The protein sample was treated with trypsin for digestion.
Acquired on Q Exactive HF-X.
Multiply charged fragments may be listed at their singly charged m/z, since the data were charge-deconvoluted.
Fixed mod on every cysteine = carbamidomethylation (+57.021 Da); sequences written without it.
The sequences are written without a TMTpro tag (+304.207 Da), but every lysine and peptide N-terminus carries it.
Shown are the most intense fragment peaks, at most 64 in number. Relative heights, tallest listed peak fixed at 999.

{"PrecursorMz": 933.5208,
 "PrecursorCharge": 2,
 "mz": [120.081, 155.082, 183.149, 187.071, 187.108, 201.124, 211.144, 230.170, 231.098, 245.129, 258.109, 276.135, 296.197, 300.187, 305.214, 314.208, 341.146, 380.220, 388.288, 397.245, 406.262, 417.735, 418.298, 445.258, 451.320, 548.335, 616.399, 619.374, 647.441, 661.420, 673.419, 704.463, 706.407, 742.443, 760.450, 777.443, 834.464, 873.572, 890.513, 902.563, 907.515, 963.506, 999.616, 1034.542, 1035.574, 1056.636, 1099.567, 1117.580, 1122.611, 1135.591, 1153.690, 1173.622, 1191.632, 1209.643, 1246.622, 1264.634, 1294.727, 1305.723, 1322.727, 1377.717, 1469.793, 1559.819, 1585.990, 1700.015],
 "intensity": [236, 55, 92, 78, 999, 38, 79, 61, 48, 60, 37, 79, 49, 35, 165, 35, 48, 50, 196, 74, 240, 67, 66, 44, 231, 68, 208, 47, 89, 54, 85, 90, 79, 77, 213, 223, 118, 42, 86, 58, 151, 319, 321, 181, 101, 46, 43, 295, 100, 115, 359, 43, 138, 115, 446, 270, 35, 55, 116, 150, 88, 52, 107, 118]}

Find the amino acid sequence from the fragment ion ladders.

The neutral mass is 1865.027 Da for the 2+ precursor at m/z 933.5208.

Take a proton (1.007) as the start and read the b series from the N-terminus:
b1 406.262: +405.255 = T with the terminal +304.21
b3 616.399: +210.137 = maybe L/I + P; order not shown
b4 673.419: +57.020 = G
b5 760.450: +87.031 = S
b6 907.515: +147.065 = F
b7 1035.574: +128.059 = Q
b8 1122.611: +87.037 = S
b9 1209.643: +87.032 = S
b10 1322.727: +113.084 = L/I
b11 1469.793: +147.066 = F
Going from the last b ion to the whole peptide (MH+ minus water): 378.23 = a gap, not read here

Combined: T(210.137 Da)GSFQSSLF(378.23 Da). These steps give only the mass of each gap. L = Leu or Ile.

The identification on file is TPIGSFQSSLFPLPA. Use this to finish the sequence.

PI weighs 210.137, for the gap of 210.137.
PLPA weighs 378.227, for the gap of 378.23.
The whole peptide comes to 1865.026 Da, against 1865.027 measured.

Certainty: 99%
Fragment assignments:
187.108  y2+
397.245  y4+
406.262  b1+
616.399  b3+
673.419  b4+
760.450  b5+
907.515  b6+
1035.574  b7+
1122.611  b8+
1209.643  b9+
1322.727  b10+
1469.793  b11+
742.443  b5-H2O+
1191.632  b9-H2O+
1294.727  a10+
120.081  Imm-F
305.214  cleaved tag